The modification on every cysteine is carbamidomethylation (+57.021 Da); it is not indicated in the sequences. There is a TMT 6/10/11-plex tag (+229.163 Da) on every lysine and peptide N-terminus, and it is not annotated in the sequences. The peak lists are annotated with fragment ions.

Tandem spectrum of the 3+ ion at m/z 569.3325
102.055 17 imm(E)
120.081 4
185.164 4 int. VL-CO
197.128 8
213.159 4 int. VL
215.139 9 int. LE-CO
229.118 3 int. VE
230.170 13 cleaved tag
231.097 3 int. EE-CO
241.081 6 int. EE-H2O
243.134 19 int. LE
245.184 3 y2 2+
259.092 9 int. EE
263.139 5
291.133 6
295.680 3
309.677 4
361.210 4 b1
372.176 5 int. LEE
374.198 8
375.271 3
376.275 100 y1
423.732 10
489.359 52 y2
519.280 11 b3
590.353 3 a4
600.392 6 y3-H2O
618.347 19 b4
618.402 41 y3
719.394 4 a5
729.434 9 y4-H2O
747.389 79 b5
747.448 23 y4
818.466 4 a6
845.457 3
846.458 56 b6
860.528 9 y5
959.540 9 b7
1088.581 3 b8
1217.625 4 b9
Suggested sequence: MTGVEVLEEIK (confidence 0.99)
Elemental formula: C70[13C]8H134N14[15N]2O23S | Precursor error: +1.1 ppm | Bond coverage: 9 of 10 | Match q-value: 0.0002 | Protein: Response regulator (DQK91_21260, A0A6P1Z9X3) | Precursor neutral mass: 1704.976 Da

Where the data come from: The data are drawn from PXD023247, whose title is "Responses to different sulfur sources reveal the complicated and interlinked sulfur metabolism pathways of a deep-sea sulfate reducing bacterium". Sample source (organism): Oceanidesulfovibrio marinus. Proteolysis was carried out with trypsin. The spectra come from Q Exactive Plus, and fragmentation was by HCD.